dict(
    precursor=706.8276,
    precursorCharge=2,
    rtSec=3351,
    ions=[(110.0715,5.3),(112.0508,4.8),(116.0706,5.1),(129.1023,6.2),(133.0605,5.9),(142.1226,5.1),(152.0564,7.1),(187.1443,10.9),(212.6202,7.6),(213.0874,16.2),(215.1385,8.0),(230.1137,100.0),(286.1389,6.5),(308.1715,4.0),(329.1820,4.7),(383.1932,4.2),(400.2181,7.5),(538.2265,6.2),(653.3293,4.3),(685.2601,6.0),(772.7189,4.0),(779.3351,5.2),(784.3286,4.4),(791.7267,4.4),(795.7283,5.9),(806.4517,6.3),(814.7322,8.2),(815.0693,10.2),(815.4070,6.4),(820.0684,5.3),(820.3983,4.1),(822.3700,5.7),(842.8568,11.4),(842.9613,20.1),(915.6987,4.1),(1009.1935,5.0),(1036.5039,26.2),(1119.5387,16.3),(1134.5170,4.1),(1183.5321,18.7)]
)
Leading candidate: LTNAVAHVDDM(ox)PN
Reliability: confident, 99%
Other candidates: n/a
Mods: oxidation on M11 | Calculated mass: 1411.6402 Da | Precursor error: +0.3 ppm | Backbone bonds with an ion: 7 of 12 | Source protein: Hemoglobin subunit alpha (HBA1, P69905) | Location: 67-79 | Organism: Homo sapiens | Stretches of unproven order: L1-T2, V5-V8
Assigned peaks: 230.1137 -> y2, 1036.5039 -> b10, 1183.5321 -> b11, 1119.5387 -> b11-CH4SO, 213.0874 -> y2-NH3, 187.1443 -> a2, 215.1385 -> b2, 400.2181 -> b4, 806.4517 -> b8, 133.0605 -> y1, 110.0715 -> imm(H), 779.3351 -> y7-CH4SO, 329.1820 -> b3, 383.1932 -> b4-NH3, 1134.5170 -> y11-CH4SO, 308.1715 -> int(VAH)

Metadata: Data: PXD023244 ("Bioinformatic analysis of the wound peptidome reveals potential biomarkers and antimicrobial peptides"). Taxon: Homo sapiens. The study characterizes the low molecular weight peptidome of human wound fluids (sterile acute drainage fluid after mastectomy, and dressing fluid from non-infected and infected facial skin graft wounds) to find biomarkers and antimicrobial peptides. Sample details: material: wound fluid; method: Q Exactive HF-X, label free, data-dependent acquisition. The spectra come from peptides that were not subjected to protease digestion.